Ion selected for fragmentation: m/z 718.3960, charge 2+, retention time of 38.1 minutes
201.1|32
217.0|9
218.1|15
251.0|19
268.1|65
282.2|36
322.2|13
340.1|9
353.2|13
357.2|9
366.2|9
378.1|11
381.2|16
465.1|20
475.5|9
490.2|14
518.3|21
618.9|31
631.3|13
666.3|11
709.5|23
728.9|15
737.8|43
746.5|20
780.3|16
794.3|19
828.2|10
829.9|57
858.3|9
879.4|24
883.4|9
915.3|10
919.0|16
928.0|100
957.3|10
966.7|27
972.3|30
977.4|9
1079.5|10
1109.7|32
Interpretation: QVEIWNHQLIR, probable
PTMs: none
Theoretical neutral mass: 1434.7732 Da
Precursor mass error: +3.0 ppm
Explained intensity: 17%
Cleavages seen: 5 of 10
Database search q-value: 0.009
Protein match: Nitric oxide synthase oxygenase (nos, O34453)
Taxon: Bacillus subtilis
Stretches of unproven order: Q1-E3, H7-Q8, L9-R11
Peak identities: 340.1 b3-17 | 357.2 b3 | 518.3 b8(2+) | 666.3 y5 | 709.5 parent-18(2+) | 780.3 y6 | 879.4 a7 | 966.7 y7 | 1079.5 y8

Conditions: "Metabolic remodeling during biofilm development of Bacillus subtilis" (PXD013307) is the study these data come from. The biological source of the sample is Bacillus subtilis subsp. subtilis NCIB 3610 = ATCC 6051 = DSM 10. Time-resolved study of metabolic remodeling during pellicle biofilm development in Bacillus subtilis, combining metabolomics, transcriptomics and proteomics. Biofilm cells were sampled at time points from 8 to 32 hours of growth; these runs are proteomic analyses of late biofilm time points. Recorded for this sample: strain: NCIB 3610; material: pellicle biofilm cells; time: 28 h. The protease used was trypsin. The spectra were recorded with HCD fragmentation. Expect fragment mass errors of up to 0.5 m/z.